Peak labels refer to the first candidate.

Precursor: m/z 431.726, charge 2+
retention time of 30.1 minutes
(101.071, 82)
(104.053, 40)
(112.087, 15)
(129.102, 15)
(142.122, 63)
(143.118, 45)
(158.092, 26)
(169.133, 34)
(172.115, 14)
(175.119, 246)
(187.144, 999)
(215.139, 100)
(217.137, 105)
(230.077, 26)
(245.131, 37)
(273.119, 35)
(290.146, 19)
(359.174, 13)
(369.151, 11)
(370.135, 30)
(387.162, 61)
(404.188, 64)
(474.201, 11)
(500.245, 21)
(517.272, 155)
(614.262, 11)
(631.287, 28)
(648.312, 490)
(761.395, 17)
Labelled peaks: 175.12 y1 +R; 290.15 y2 +D; 404.19 y3 +N; 517.27 y4 +L; 648.31 y5 +M; 761.40 y6 +I; 215.14 b2 +TI; 158.09 y1-NH3; 273.12 y2-NH3; 387.16 y3-NH3; 500.25 y4-NH3; 631.29 y5-NH3; 187.14 a2; 217.14 IM-CO internal; 230.08 ND internal; 245.13 IM internal; 359.17 MLN internal; 474.20 MLND internal; 104.05 imm(M); 112.09 imm(R-NH3)
Peptide candidates: {"TIMLNDR": "99%"}
Modified residues: none
Share of listed intensity explained: 89%
Bonds covered: 6 of 6
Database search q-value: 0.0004
Protein: Sucrose synthase (SBSS2, Q6SJP5)
Protein positions: 188-194
Residues whose order the peaks leave open: none

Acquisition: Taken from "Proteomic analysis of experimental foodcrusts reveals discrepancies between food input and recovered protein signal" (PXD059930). Proteolysis: trypsin. Acquisition details: instrument Orbitrap Fusion, fragmentation HCD.